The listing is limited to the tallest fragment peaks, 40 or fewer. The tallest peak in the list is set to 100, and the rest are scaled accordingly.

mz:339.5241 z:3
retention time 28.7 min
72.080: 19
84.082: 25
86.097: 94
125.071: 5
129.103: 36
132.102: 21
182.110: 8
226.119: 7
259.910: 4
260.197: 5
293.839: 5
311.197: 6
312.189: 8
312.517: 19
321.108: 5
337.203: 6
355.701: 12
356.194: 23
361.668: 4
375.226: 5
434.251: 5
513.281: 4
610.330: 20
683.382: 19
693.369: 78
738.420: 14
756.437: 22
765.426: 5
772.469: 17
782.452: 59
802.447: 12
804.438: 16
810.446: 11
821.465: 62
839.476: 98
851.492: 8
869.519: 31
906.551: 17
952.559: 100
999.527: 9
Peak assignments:
132.102,y1
260.197,y2
375.226,y3
337.203,y6^2+
772.469,y7
869.519,y8
693.369,b7-CH4SO
821.465,b8-CH4SO
610.330,internal PVRAAD
72.080,Imm-V
84.082,Imm-K-NH3
86.097,Imm-L/I
Top candidate: M[Oxidation]PVRAADKL (secure, 99%)
PTMs: oxidation on M1; Elemental formula: C43H77N13O13S; Calculated monoisotopic mass: 1015.5485 Da; Cleavages seen: 6 of 8; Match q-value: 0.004; Protein match: SNW domain-containing protein 1 (SNW1, Q13573); Precursor neutral mass: 1015.550 Da

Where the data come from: The sample was taken from Homo sapiens. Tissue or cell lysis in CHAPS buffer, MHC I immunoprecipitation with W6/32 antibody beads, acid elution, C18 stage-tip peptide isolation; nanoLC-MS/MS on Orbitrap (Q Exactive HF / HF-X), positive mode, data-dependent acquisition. Sample conditions: extract: MHC class I immunoprecipitated peptides. No protease was used to prepare these peptides.